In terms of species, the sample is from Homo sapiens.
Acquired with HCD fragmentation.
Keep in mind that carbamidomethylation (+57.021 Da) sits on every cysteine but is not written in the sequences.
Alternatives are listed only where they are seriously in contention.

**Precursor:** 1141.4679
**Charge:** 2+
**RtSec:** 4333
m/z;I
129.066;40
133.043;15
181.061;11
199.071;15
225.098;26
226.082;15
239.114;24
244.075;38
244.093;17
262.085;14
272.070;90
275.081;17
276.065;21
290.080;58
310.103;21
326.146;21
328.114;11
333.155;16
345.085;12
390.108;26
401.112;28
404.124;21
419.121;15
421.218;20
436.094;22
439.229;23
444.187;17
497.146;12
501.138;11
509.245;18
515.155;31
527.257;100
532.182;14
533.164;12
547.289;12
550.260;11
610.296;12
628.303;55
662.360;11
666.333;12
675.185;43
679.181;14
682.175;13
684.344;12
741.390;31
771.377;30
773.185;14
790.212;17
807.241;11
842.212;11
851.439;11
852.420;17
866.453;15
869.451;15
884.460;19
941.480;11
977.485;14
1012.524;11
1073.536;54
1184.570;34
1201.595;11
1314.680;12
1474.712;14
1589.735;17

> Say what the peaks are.
527.257 = y6, 628.303 = y7 +T, 741.390 = y8 +L, 869.451 = y9 +Q, 1073.536 = y11 +GF, 1201.595 = y12 +Q, 1314.680 = y13 +L, 1474.712 = y14 +C, 1589.735 = y15 +D, 290.080 = b2 +EC, 419.121 = b3 +E, 533.164 = b4 +N, 509.245 = y6-H2O, 610.296 = y7-H2O, 851.439 = y9-H2O, 852.420 = y9-NH3, 1184.570 = y12-NH3, 272.070 = b2-H2O, 401.112 = b3-H2O, 515.155 = b4-H2O, 675.185 = b5-H2O, 790.212 = b6-H2O, 262.085 = a2, 225.098 = int HS, 226.082 = int EN-H2O, 239.114 = int TH, 244.093 = int EN, 275.081 = int NC, 276.065 = int CD, 326.146 = int THS, 333.155 = int QGF, 390.108 = int NCD, 404.124 = int CEN, 436.094 = int CDC, 439.229 = int LTHS, 133.043 = immonium C(cam)

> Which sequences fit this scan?
- ECENCDCLQGFQLTHSLGGG (0.99)

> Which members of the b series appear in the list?
b2, b3 and b4.